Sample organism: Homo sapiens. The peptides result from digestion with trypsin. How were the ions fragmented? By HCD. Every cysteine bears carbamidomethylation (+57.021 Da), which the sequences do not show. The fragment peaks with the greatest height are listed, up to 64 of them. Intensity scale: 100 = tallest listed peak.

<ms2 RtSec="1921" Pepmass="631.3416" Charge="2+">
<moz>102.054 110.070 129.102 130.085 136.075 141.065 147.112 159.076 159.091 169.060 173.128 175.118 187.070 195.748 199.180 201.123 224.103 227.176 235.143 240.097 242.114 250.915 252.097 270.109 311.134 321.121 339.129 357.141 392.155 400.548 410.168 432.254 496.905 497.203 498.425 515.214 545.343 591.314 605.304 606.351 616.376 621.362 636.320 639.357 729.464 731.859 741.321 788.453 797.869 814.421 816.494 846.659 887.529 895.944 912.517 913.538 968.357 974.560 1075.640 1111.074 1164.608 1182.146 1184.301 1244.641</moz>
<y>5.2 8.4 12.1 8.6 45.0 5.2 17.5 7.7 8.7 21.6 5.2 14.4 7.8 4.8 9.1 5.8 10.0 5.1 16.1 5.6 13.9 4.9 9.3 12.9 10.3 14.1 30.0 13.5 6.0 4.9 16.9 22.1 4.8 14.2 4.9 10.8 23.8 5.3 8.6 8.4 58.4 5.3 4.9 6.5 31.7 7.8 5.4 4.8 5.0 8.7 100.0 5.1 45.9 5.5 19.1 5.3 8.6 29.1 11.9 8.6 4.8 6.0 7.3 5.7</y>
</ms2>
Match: [+42.0106]-SGTSASLAISGLR
Reliability: 0.99
Mods: acetylation on the N-terminus
Precursor error: +1.0 ppm
Backbone bonds with an ion: 9 of 12
Source protein: Immunoglobulin lambda variable 1-47 (IGLV1-47, P01700)
Species: Homo sapiens
Observed mass: 1260.669 Da
Fragment annotation: 816.494 [y8], 616.376 [y6], 887.529 [y9], 729.464 [y7], 974.560 [y10], 545.343 [y5], 432.254 [y4], 169.060 [b2-H2O], 175.118 [y1], 357.141 [b4-H2O], 270.109 [b3-H2O], 515.214 [b6-H2O], 187.070 [b2], 159.076 [a2], 201.123 [SL internal], 102.054 [a1], 173.128 [SL-CO internal]